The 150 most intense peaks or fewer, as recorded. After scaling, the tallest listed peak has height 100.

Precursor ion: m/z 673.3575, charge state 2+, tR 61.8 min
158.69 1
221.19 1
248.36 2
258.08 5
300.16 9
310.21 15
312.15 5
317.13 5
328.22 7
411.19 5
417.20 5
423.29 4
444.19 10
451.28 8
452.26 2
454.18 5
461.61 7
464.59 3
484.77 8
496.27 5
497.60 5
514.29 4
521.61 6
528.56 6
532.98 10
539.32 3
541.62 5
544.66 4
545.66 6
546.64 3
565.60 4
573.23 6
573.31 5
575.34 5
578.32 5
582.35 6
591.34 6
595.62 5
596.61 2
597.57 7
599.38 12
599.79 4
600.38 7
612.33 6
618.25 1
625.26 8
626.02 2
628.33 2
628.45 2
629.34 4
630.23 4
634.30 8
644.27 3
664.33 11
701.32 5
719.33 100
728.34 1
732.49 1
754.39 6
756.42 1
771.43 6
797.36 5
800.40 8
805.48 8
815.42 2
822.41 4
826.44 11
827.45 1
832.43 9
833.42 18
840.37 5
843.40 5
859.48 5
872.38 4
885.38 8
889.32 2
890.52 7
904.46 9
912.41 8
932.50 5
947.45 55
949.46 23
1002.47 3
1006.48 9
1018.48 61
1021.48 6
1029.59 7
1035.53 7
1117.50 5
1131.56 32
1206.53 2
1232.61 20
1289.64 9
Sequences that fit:
  ITLADIPC[Carbamidomethyl]SDLK (99%)
Modified residues: carbamidomethylation on C8; Molecular formula: C58H100N14O20S; Mass error: +3.4 ppm; Backbone bonds with an ion: 6 of 11; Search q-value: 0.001; Neutral mass: 1344.700 Da
Matched peaks: 300.16 is internal LAD | 310.21 is b_3-18 | 328.22 is b_3 | 496.27 is b_5-18 | 514.29 is b_5 | 573.23 is internal PC[Carbamidomethyl]SDL | 701.32 is y_6-18 | 719.33 is y_6 | 832.43 is y_7 | 947.45 is y_8 | 1018.48 is y_9 | 1131.56 is y_10 | 1232.61 is y_11

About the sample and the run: Digested with trypsin. Run on timsTOF Pro.